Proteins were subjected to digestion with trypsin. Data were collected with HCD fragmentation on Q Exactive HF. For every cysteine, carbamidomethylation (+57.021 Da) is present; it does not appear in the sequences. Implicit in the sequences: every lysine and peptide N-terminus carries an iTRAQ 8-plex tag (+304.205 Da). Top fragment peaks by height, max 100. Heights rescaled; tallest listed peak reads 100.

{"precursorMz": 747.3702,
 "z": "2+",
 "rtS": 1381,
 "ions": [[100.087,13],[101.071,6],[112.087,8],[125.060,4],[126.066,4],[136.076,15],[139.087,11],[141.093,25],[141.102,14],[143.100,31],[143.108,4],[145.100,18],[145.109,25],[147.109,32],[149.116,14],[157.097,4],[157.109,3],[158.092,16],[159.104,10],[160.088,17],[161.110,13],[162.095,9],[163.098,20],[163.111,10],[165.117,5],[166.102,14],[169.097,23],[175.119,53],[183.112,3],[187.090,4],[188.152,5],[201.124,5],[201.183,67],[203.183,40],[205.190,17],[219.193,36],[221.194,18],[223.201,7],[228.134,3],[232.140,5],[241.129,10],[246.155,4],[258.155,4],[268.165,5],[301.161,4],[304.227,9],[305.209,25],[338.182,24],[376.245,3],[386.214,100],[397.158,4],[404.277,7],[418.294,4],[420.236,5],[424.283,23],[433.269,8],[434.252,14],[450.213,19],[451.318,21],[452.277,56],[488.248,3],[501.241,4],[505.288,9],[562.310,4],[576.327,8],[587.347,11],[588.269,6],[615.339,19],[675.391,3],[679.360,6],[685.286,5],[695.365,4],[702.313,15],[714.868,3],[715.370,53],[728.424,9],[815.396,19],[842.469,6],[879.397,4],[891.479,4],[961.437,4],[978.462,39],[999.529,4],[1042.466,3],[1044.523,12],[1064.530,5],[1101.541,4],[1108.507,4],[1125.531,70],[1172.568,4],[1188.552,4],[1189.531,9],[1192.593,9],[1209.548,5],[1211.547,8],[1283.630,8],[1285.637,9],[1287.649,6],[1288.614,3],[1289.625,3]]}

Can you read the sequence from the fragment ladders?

Since the precursor at m/z 747.3702 has charge 2+, its neutral mass is 1492.726 Da.

y-ion series, C-terminus onward, starting at 19.018 (water plus a proton):
y1 175.119: +156.101 = R
y? 450.213: +275.094 = a gap consistent with M(+15.99) + Q
y? 879.397: +429.184 = a stretch that the mass alone does not identify
y? 1042.466: +163.069 = Y
From the final y ion to the whole peptide (MH+): 451.27 = F with the terminal +304.21

b ladder, starting at 1.007 for a proton, read from the N-terminus:
b1 452.277: +451.270 = F with the terminal +304.21
b2 615.339: +163.062 = Y
b3 728.424: +113.085 = L/I
b4 842.469: +114.045 = N
b6 1044.523: +202.054 = a gap consistent with D + S
b7 1101.541: +57.018 = G
b8 1172.568: +71.027 = A
Remaining mass between the last b ion and MH+ - H2O: 303.15 = a gap consistent with F + R, or M(+15.99) + R

Joining the ladders at b 1172.568 and y 175.119: 147.05 = M(+15.99)

These singly charged ions give only part of the sequence: FYLN<202.054>GAM(+15.99)R. Leu and Ile weigh the same, so both are written L.

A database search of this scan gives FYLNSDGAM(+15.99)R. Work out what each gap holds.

The gap of 202.054 is SD, calculated 202.059.
The whole peptide comes to 1492.729 Da, against 1492.726 measured.

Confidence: 0.99
Fragment assignments: 175.12 y1, 450.21 y4, 879.40 y8, 1042.47 y9, 452.28 b1, 615.34 b2, 728.42 b3, 842.47 b4, 1044.52 b6, 1101.54 b7, 1172.57 b8, 157.11 y1-H2O, 158.09 y1-NH3, 258.16 y2-CH4SO, 386.21 y4-CH4SO, 501.24 y5-CH4SO, 588.27 y6-CH4SO, 702.31 y7-CH4SO, 815.40 y8-CH4SO, 978.46 y9-CH4SO, 424.28 a1, 587.35 a2, 715.37 precursor-CH4SO^2+, 112.09 imm R-NH3, 136.08 imm Y, 305.21 intact tag